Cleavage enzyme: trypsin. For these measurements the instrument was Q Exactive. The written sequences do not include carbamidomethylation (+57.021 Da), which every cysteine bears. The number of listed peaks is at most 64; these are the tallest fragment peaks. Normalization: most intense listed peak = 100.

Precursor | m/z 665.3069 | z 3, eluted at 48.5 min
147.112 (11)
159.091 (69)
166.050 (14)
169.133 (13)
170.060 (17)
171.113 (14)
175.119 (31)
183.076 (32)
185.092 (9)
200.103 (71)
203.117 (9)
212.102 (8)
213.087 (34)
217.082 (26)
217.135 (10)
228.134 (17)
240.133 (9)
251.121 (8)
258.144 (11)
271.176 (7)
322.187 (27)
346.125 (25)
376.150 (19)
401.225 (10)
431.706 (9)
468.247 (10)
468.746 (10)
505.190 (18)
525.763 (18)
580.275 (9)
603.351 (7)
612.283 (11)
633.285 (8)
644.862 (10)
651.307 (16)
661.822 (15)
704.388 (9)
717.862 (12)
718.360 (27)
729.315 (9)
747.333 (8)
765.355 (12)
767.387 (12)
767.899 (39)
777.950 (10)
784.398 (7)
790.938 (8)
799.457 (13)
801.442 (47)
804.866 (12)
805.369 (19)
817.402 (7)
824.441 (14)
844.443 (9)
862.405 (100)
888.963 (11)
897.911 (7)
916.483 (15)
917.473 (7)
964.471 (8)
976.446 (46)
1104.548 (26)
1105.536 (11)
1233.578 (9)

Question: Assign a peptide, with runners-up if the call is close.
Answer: AQWPDYEKNPNAEEFR (0.99)

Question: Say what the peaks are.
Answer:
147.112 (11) ?
159.091 (69) immonium W
166.050 (14) ?
169.133 (13) ?
170.060 (17) ?
171.113 (14) ?
175.119 (31) y1+
183.076 (32) b2-NH3+
185.092 (9) internal PD-CO
200.103 (71) b2+
203.117 (9) ?
212.102 (8) internal NP
213.087 (34) internal PD
217.082 (26) ?
217.135 (10) ?
228.134 (17) ?
240.133 (9) internal EK-H2O
251.121 (8) ?
258.144 (11) internal EK
271.176 (7) ?
322.187 (27) y2+
346.125 (25) ?
376.150 (19) internal PDY
401.225 (10) ?
431.706 (9) y7++
468.247 (10) ?
468.746 (10) ?
505.190 (18) internal PDYE
525.763 (18) ?
580.275 (9) y4+
603.351 (7) ?
612.283 (11) ?
633.285 (8) internal PDYEK
644.862 (10) ?
651.307 (16) y5+
661.822 (15) ?
704.388 (9) ?
717.862 (12) ?
718.360 (27) ?
729.315 (9) ?
747.333 (8) y6-H2O+
765.355 (12) y6+
767.387 (12) ?
767.899 (39) ?
777.950 (10) ?
784.398 (7) ?
790.938 (8) ?
799.457 (13) ?
801.442 (47) ?
804.866 (12) y13++
805.369 (19) y13++ isotope
817.402 (7) ?
824.441 (14) ?
844.443 (9) ?
862.405 (100) y7+
888.963 (11) ?
897.911 (7) y14++
916.483 (15) ?
917.473 (7) ?
964.471 (8) ?
976.446 (46) y8+
1104.548 (26) y9+
1105.536 (11) ?
1233.578 (9) y10+

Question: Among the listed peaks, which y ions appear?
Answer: y1, y2, y4, y5, y6, y7, y8, y9, y10, y13 and y14.

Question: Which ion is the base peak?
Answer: That peak, m/z 862.405, is y7+: the last 7 residues (PNAEEFR), charge 1+.

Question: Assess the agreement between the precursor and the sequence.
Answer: Expected m/z 665.3061; deviation +1.1 ppm.

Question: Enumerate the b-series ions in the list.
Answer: b2.